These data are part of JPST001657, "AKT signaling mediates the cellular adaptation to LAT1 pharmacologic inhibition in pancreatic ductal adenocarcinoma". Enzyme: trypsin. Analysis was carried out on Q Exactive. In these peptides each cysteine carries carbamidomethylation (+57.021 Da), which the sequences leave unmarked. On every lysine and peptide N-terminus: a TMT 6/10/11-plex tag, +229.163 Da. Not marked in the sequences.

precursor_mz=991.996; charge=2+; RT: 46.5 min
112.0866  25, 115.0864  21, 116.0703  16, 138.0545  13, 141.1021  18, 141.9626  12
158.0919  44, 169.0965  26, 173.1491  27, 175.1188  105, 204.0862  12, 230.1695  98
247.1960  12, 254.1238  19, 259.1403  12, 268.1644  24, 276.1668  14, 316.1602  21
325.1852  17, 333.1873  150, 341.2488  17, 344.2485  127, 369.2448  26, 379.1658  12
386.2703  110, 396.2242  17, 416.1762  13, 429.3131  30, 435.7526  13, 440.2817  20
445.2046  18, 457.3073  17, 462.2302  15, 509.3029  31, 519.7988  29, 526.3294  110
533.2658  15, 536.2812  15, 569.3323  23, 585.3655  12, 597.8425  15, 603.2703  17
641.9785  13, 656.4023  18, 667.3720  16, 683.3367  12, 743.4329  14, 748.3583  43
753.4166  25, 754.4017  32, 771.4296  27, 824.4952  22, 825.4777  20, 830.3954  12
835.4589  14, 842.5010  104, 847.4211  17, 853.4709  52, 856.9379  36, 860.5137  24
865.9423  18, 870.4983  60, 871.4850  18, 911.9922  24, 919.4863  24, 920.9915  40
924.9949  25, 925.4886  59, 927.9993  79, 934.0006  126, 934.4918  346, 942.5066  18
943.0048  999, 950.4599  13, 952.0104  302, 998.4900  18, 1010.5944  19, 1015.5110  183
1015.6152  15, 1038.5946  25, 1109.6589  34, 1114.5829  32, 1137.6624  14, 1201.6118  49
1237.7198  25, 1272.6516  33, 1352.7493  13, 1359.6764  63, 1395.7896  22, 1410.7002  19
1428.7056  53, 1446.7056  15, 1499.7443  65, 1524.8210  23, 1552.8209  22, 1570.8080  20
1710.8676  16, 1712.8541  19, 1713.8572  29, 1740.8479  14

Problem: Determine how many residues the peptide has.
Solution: It contains 18 residues.

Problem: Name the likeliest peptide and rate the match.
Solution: {"RAS[Phospho]SASVPAVGASAEGTR": 0.98}

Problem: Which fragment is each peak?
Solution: precursor-H3PO4(2+) 943.0048, y11 1015.5110, y3 333.1873, b1 386.2703, b3-H3PO4 526.3294, y1 175.1188, intact tag 230.1695, y17-H3PO4 1499.7443, y15 1359.6764, b7-H3PO4 870.4983, y16-H3PO4 1428.7056, y13 1201.6118, y1-NH3 158.0919, y8 748.3583, y14 1272.6516, y12 1114.5829, a2 429.3131, b9-H3PO4(2+) 519.7988, b6-H3PO4 771.4296, int(PA) 169.0965, imm R-NH3 112.0866, b9-H3PO4 1038.5946, int(VPA) 268.1644, b10-H3PO4(2+) 569.3323, b15-H3PO4 1552.8209, y3-NH3 316.1602, b2-NH3 440.2817, y11-NH3 998.4900, int(PA-CO) 141.1021, y4-NH3 445.2046, int(PAVGA) 396.2242, b2 457.3073, int(PAVG) 325.1852, y6-NH3 603.2703, y9 847.4211, b11-H3PO4(2+) 597.8425, y4 462.2302, y5 533.2658, y2 276.1668, b10-H3PO4 1137.6624, b7-H2O 950.4599, b13-H3PO4 1352.7493, y2-NH3 259.1403, y9-NH3 830.3954

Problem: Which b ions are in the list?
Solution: b1 and b2.